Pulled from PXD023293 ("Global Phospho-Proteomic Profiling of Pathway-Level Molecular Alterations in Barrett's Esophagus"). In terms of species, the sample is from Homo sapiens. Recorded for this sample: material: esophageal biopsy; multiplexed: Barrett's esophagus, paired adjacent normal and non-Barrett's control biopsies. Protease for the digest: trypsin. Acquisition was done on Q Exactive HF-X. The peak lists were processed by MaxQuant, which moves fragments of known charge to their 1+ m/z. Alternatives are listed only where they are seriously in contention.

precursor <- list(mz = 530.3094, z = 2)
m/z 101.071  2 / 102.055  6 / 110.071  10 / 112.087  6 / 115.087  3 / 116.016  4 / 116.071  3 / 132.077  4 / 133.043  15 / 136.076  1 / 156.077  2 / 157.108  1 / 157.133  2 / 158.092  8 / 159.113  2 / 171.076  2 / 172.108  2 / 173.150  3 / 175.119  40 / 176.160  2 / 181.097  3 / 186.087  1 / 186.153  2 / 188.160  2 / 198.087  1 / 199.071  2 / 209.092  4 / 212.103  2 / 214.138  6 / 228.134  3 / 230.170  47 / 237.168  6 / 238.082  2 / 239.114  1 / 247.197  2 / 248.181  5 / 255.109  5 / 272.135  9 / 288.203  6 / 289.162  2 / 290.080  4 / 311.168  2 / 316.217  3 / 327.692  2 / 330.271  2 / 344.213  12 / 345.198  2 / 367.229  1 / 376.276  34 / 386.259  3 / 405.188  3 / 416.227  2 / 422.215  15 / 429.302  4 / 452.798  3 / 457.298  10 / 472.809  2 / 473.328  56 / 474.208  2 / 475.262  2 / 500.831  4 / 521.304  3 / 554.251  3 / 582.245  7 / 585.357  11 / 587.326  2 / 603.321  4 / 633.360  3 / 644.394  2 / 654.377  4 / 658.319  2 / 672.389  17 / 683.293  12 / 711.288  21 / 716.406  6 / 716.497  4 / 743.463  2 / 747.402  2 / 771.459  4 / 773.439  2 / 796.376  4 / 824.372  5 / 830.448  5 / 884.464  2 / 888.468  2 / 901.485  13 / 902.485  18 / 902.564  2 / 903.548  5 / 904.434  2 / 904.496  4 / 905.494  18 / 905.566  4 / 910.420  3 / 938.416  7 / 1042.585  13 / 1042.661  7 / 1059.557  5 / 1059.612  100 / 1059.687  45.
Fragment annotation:
Q immonium: 101.071
R-17 immonium: 112.087
y(1)-18: 157.108
y(1)-17: 158.092
y(1): 175.119
whole tag: 230.170
y(2)-17: 272.135
y(2): 289.162
a(1): 316.217
b(1): 344.213
a(2): 429.302
b(2): 457.298
y(4): 475.262
p-18^2: 521.304
b(3): 585.357
y(5): 603.321
a(4): 644.394
b(4)-18: 654.377
b(4): 672.389
y(6): 716.406
a(5): 743.463
b(5): 771.459
p: 1059.612
Interpretation: (tmt)-NIQSVNR, probability 99%
Modified residues: a TMT 6/10/11-plex tag on the N-terminus
Chemical formula: C41[13C]4H79N14[15N]O14
Calculated mass: 1058.6035 Da
Share of listed intensity explained: 39%
Bonds covered: 6 of 6
Species: Homo sapiens
Cleavage: one end was not made by the enzyme
Order not fixed by the main ion series: none